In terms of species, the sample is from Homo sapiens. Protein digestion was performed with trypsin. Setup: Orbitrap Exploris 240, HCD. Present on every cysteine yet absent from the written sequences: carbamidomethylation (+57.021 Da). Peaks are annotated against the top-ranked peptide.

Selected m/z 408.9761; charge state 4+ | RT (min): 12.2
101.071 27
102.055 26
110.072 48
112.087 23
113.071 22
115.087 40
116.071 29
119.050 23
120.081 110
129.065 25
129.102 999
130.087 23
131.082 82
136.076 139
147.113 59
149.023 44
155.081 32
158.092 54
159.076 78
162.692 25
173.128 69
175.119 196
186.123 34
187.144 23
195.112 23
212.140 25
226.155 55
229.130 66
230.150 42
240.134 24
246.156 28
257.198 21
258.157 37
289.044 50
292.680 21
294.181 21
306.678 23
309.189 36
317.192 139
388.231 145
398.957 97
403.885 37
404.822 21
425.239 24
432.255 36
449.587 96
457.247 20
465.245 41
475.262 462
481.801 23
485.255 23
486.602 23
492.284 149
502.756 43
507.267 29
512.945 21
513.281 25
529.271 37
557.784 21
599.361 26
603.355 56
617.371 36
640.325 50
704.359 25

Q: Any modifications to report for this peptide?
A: No modifications to list.

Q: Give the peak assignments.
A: 101.07 = immonium Q; 102.06 = immonium E; 112.09 = immonium R-NH3; 120.08 = immonium F; 158.09 = y1-NH3; 175.12 = y1; 226.16 = b2; 229.13 = y2-NH3; 246.16 = y2; 306.68 = b5-NH3^2; 317.19 = y3; 388.23 = y4; 457.25 = y5-H2O; 465.25 = b8^2; 475.26 = y5; 502.76 = y10^2; 557.78 = y11-H2O^2; 603.36 = y6; 640.33 = y12^2

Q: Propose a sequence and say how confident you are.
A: PKKFQGENTKSAAAR
Estimated confidence: 0.99
Alternatives: nothing close

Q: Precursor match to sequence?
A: Error in ppm: +0.6 (calculated m/z 408.9759).

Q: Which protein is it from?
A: Coiled-coil domain-containing protein 124 (CCDC124, Q96CT7), residues 2 to 16.

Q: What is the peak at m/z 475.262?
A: m/z 475.262 represents y5, namely the last 5 residues (SAAAR), charge 1+.

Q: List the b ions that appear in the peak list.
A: b2 and b8.